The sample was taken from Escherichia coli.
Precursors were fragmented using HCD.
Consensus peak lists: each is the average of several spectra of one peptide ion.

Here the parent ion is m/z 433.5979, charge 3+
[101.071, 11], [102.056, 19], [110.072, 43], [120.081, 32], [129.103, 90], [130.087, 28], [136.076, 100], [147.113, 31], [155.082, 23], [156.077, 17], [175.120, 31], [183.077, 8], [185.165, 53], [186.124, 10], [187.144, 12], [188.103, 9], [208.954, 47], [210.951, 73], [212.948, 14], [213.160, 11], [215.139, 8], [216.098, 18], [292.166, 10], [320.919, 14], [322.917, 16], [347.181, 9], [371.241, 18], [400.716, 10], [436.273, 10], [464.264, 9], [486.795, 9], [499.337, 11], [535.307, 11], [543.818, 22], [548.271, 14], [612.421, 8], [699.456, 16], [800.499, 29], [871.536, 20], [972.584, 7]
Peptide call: IVNTATSLKPVR [0.99]
PTMs: none
Molecular formula: C57H103N17O17
Order not shown by the fragments: I1-V2, P10-V11
Assignments: 175.12 (y1), 185.17 (a2), 186.12 (y3^2), 213.16 (b2), 371.24 (y3), 436.27 (y8^2), 486.80 (y9^2), 499.34 (y4), 535.31 (y10-NH3^2), 543.82 (y10^2), 612.42 (y5), 699.46 (y6), 800.50 (y7), 871.54 (y8), 972.58 (y9)